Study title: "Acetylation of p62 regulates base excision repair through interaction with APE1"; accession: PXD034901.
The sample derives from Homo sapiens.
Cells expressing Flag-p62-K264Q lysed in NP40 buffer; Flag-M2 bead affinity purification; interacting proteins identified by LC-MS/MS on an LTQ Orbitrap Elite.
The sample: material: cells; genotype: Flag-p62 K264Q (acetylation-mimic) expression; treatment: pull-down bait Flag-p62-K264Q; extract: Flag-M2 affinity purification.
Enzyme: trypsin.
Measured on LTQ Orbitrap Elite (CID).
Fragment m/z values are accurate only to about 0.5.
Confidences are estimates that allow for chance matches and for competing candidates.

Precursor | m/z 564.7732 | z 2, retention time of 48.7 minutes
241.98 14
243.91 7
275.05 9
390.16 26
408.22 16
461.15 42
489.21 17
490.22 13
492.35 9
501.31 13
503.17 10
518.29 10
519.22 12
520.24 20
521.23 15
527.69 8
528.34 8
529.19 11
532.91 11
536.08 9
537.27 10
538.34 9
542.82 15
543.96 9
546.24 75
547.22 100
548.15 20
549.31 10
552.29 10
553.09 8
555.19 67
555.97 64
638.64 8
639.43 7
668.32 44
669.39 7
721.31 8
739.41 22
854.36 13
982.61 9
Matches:
  (+27.99)-VFDAIM(+15.99)NFK | strong
Modified residues: formylation on the N-terminus and oxidation on M6 | Monoisotopic mass: 1127.5321 Da | Intensity explained: 44% | Bonds covered: 6 of 8 | From protein: Elongation factor 2 (EEF2, P13639) | Protein positions: 300-308 | Organism: Homo sapiens | Precursor neutral mass: 1127.532 Da
Fragment ions:
241.98 14 n/a
243.91 7 n/a
275.05 9 b2
390.16 26 b3
408.22 16 y3
461.15 42 b4
489.21 17 n/a
490.22 13 n/a
492.35 9 n/a
501.31 13 y8²⁺
503.17 10 n/a
518.29 10 n/a
519.22 12 n/a
520.24 20 n/a
521.23 15 n/a
527.69 8 n/a
528.34 8 n/a
529.19 11 n/a
532.91 11 n/a
536.08 9 n/a
537.27 10 y4-H2O
538.34 9 n/a
542.82 15 n/a
543.96 9 n/a
546.24 75 a5
547.22 100 n/a
548.15 20 n/a
549.31 10 n/a
552.29 10 n/a
553.09 8 n/a
555.19 67 y4
555.97 64 n/a
638.64 8 n/a
639.43 7 n/a
668.32 44 y5
669.39 7 y5 isotope
721.31 8 b6
739.41 22 y6
854.36 13 y7
982.61 9 n/a